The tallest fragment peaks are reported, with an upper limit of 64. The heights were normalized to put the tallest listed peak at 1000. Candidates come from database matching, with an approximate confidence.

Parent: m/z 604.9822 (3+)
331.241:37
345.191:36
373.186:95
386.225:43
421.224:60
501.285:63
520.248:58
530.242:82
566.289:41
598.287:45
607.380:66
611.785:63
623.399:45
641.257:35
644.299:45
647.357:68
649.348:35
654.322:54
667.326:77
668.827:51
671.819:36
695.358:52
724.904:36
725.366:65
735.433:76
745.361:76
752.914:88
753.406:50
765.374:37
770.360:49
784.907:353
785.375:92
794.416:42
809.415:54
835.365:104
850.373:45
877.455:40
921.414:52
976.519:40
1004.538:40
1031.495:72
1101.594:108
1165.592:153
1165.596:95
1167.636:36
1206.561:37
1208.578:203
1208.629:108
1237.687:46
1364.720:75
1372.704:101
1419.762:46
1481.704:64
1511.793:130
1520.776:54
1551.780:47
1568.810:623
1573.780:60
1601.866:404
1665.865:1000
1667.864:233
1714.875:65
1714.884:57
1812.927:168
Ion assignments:
607.380,y5
735.433,y6 +Q
1165.592,y10
1364.720,y12 +AK
1511.793,y13 +F
1568.810,y14 +G
784.907,y14^2+
1665.865,y15 +P
520.248,b5
1206.561,b11
1004.538,y9-64
1101.594,y10-64
1551.780,y14-17
752.914,y14-64^2+
1601.866,y15-64
1812.927,precursor
373.186,PGFA internal
501.285,PGFAK internal
Plausible peptides:
- FPGFAKPGM(+15.99)EQYLLAK, 0.99
Theoretical neutral mass: 1811.9280 Da
Bond coverage: 8 of 15
Protein match: Sorting nexin-9 (Snx9, Q91VH2)
Position in protein: 208-223
Taxon: Mus musculus
Observed mass: 1811.925 Da

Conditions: Material from Mus musculus was analysed. Cell lysis, YBX1 immunoprecipitation, SDS-PAGE, in-gel reduction (DTT), alkylation (iodoacetamide) and trypsin digestion, peptide extraction with acetonitrile/formic acid; LC-MS/MS on Q Exactive HF. Recorded for this sample: material: bone marrow myeloma cells; treatment: immunoprecipitation with anti-YBX1 antibody; extract: YBX1 immunoprecipitate, in-gel trypsin digest. The sample was digested using trypsin. Acquired on Q Exactive HF with CID.